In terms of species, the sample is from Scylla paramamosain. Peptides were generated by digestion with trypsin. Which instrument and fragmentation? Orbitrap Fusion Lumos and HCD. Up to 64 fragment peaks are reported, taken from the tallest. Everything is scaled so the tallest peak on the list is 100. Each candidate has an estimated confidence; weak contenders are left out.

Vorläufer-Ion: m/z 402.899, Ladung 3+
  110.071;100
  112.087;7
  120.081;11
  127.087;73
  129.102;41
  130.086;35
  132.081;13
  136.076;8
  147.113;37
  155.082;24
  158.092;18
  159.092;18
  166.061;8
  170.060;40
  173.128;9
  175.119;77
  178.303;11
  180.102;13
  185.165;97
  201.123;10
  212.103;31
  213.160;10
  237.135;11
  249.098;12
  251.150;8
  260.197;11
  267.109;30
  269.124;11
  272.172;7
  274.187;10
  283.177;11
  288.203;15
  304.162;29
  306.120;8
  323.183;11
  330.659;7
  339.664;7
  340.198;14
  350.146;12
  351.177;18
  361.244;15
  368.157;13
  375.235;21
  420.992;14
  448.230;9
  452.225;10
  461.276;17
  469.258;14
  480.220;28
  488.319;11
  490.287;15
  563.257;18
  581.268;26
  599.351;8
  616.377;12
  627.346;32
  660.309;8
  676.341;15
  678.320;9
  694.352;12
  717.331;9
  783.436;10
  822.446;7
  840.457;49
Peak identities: 110.071: imm H; 129.102: y_1-H2O+; 130.086: y_1-NH3+; 147.113: y_1+; 185.165: a_2+; 212.103: internal GPG; 213.160: b_2+; 237.135: y_4-NH3++; 260.197: y_2+; 269.124: internal GPGG; 350.146: internal HET-H2O; 351.177: internal GGVH; 361.244: y_3+; 368.157: internal HET; 448.230: internal PGGVH; 469.258: y_9++; 490.287: y_4+; 627.346: y_5+; 783.436: y_7+; 822.446: y_8-H2O+; 840.457: y_8+
Proposed peptides:
* VIGPGGVHETIK [secure, 99%]
Calculated monoisotopic mass: 1205.6768 Da | Share of listed intensity explained: 44% | Bond coverage: 9 of 11 | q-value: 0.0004 | Protein: Calponin-homology (CH) domain-containing protein (O3P69_012876, A0AAW0TUK1) | Protein's organism: Scylla paramamosain | Neutral mass: 1205.675 Da | Order not shown by the fragments: V1-I2, G6-V7